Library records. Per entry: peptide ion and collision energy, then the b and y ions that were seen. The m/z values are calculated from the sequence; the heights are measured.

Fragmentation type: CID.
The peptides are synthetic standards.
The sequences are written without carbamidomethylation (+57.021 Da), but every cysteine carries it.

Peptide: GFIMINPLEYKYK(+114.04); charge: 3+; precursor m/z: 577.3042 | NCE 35
    205.097 16% (b_2)
    261.156 3% (y_1)
    318.181 27% (b_3)
    358.192 3% (y_4++)
    422.714 2% (y_5++)
    424.219 4% (y_2)
    449.222 13% (b_4)
    479.256 2% (y_6++)
    527.782 17% (y_7++)
    552.314 9% (y_3)
    562.306 24% (b_5)
    584.803 10% (y_8++)
    641.346 50% (y_9++)
    653.847 2% (b_11++)
    676.349 7% (b_6)
    706.866 97% (y_10++)
    715.377 17% (y_4)
    735.378 2% (b_12++)
    763.408 100% (y_11++)
    773.401 2% (b_7)
    844.420 19% (y_5)
    957.504 1% (y_6)
    1015.528 1% (b_9)
    1054.557 4% (y_7)

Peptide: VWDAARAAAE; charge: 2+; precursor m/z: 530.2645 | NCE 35
    219.098 24% (y_2)
    259.140 3% (y_5++)
    286.155 35% (b_2)
    290.135 2% (y_3)
    361.172 4% (y_4)
    385.701 2% (b_7++)
    401.182 15% (b_3)
    421.219 13% (b_8++)
    456.738 23% (b_9++)
    472.219 13% (b_4)
    480.730 15% (y_9++)
    517.273 10% (y_5)
    543.256 4% (b_5)
    588.310 18% (y_6)
    659.347 20% (y_7)
    699.357 10% (b_6)
    770.394 7% (b_7)
    774.374 100% (y_8)
    841.432 56% (b_8)
    912.469 41% (b_9)
    960.453 4% (y_9)

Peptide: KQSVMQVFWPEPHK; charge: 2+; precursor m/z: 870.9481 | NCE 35
    381.224 37% (y_3)
    443.261 4% (b_4)
    470.737 7% (y_7++)
    510.267 2% (y_4)
    574.302 4% (b_5)
    584.301 4% (y_9++)
    607.320 63% (y_5)
    649.821 4% (y_10++)
    680.840 2% (b_11++)
    699.355 4% (y_11++)
    702.360 7% (b_6)
    742.871 11% (y_12++)
    793.399 48% (y_6)
    797.895 70% (b_13++)
    801.429 24% (b_7)
    806.901 100% (y_13++)
    940.468 43% (y_7)
    948.497 33% (b_8)
    1039.536 20% (y_8)
    1134.576 63% (b_9)
    1167.595 17% (y_9)
    1231.629 7% (b_10)
    1298.635 24% (y_10)
    1360.672 43% (b_11)
    1397.703 7% (y_11)
    1484.735 24% (y_12)
    1594.783 7% (b_13)
    1612.794 4% (y_13)

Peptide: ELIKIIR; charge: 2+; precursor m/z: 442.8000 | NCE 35
    175.119 24% (y_1)
    242.660 12% (b_4++)
    243.134 34% (b_2)
    265.195 17% (y_4++)
    288.203 61% (y_2)
    321.737 42% (y_5++)
    355.744 4% (b_6++)
    356.218 8% (b_3)
    378.279 36% (y_6++)
    401.287 86% (y_3)
    484.313 3% (b_4)
    529.382 100% (y_4)
    597.397 10% (b_5)
    642.466 58% (y_5)
    710.481 5% (b_6)

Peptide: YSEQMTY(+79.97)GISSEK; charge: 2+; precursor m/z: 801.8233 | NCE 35
    251.103 3% (b_2)
    276.155 3% (y_2)
    310.666 2% (y_6++)
    363.187 16% (y_3)
    380.145 4% (b_3)
    432.181 4% (y_7++)
    450.219 47% (y_4)
    482.705 7% (y_8++)
    508.204 19% (b_4)
    548.225 5% (y_9++)
    563.304 14% (y_5)
    612.254 9% (y_10++)
    620.325 58% (y_6)
    639.244 20% (b_5)
    676.776 16% (y_11++)
    720.292 17% (y_12++)
    740.292 16% (b_6)
    863.355 48% (y_7)
    964.402 100% (y_8)
    983.322 12% (b_7)
    1040.343 6% (b_8)
    1095.443 83% (y_9)
    1153.427 18% (b_9)
    1223.501 7% (y_10)
    1240.459 6% (b_10)
    1327.491 1% (b_11)
    1352.544 4% (y_11)
    1439.576 5% (y_12)
    1456.534 6% (b_12)

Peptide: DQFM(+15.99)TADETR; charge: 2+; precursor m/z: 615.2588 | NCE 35
    244.093 100% (b_2)
    276.167 21% (y_2)
    296.140 3% (y_5++)
    391.161 22% (b_3)
    405.209 16% (y_3)
    420.182 2% (y_7++)
    493.716 59% (y_8++)
    520.236 58% (y_4)
    538.197 29% (b_4)
    557.745 15% (y_9++)
    591.273 34% (y_5)
    639.244 12% (b_5)
    692.321 76% (y_6)
    710.281 18% (b_6)
    825.308 9% (b_7)
    839.356 63% (y_7)
    954.351 13% (b_8)
    986.425 96% (y_8)
    1055.399 8% (b_9)

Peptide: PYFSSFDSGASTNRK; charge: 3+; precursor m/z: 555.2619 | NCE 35
    261.123 8% (b_2)
    303.214 1% (y_2)
    367.201 2% (y_7++)
    408.192 3% (b_3)
    410.717 11% (y_8++)
    468.231 3% (y_9++)
    495.224 2% (b_4)
    518.305 3% (y_4)
    541.765 3% (y_10++)
    585.281 7% (y_11++)
    605.337 5% (y_5)
    628.797 23% (y_12++)
    676.374 2% (y_6)
    702.331 100% (y_13++)
    733.395 3% (y_7)
    759.336 2% (b_14++)
    783.863 30% (y_14++)
    820.427 2% (y_8)
    844.351 2% (b_7)

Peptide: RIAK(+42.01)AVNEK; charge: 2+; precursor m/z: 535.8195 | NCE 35
    256.171 3% (b_4++)
    270.192 2% (b_2)
    276.155 12% (y_2)
    291.690 5% (b_5++)
    341.230 10% (b_3)
    390.198 31% (y_3)
    398.245 1% (b_7++)
    462.767 26% (b_8++)
    489.267 11% (y_4)
    511.335 26% (b_4)
    560.304 12% (y_5)
    582.372 39% (b_5)
    681.441 100% (b_6)
    730.409 4% (y_6)
    795.484 58% (b_7)
    801.446 5% (y_7)
    914.531 8% (y_8)
    924.526 68% (b_8)

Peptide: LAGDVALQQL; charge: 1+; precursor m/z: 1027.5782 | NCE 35
    357.177 3% (b_4)
    388.219 8% (y_3)
    456.245 6% (b_5)
    501.303 10% (y_4)
    527.282 23% (b_6)
    572.340 14% (y_5)
    640.366 39% (b_7)
    671.409 6% (y_6)
    768.425 76% (b_8)
    786.436 2% (y_7)
    843.457 11% (y_8)
    896.484 100% (b_9)
    914.494 4% (y_9)

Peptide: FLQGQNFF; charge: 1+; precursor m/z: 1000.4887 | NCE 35
    389.218 6% (b_3)
    427.198 6% (y_3)
    446.240 4% (b_4)
    555.256 4% (y_4)
    574.298 24% (b_5)
    612.278 11% (y_5)
    688.341 44% (b_6)
    740.336 43% (y_6)
    835.410 100% (b_7)
    853.420 4% (y_7)

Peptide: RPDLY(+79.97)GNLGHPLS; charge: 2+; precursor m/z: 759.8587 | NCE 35
    254.161 42% (b_2)
    316.187 16% (y_3)
    369.188 7% (b_3)
    391.665 3% (b_6++)
    453.246 1% (y_4)
    482.272 3% (b_4)
    505.229 8% (b_8++)
    510.267 4% (y_5)
    519.226 1% (y_9++)
    533.740 1% (b_9++)
    575.768 3% (y_10++)
    602.269 27% (b_10++)
    623.351 6% (y_6)
    650.795 5% (b_11++)
    681.808 1% (y_12++)
    707.337 36% (b_12++)
    725.302 5% (b_5)
    794.416 1% (y_8)
    896.366 3% (b_7)
    1009.450 5% (b_8)
    1066.472 8% (b_9)
    1150.529 13% (y_10)
    1203.531 32% (b_10)
    1265.556 100% (y_11)